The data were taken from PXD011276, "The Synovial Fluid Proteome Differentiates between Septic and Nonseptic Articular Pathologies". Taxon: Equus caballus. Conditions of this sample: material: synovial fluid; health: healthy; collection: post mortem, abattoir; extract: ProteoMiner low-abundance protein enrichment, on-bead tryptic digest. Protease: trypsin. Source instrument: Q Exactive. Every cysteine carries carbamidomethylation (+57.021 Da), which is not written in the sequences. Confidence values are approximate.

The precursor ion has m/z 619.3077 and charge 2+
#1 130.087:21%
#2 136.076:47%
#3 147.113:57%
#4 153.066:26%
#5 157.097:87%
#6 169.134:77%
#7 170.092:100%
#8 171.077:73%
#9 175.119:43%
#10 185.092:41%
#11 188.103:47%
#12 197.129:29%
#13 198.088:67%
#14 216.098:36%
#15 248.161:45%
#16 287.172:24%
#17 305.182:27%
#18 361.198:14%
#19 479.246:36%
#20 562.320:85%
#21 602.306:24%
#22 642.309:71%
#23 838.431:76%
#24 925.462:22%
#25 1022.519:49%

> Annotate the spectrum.
157.097 = internal-SP-28 | 169.134 = internal-PV-28 | 838.431 = y8 | 642.309 = y6 | 198.088 = b2-18 | 147.113 = y1 | 1022.519 = y10 | 188.103 = a2 | 136.076 = imm. Y | 185.092 = internal-SP | 479.246 = y5 | 216.098 = b2 | 197.129 = internal-PV | 305.182 = y3 | 287.172 = y3-18 | 925.462 = y9 | 130.087 = y1-17

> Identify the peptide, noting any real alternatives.
#1 QSPSPVYSSSAK, 99%

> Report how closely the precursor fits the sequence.
The theoretical m/z is 619.3066, which gives an error of +1.8 ppm.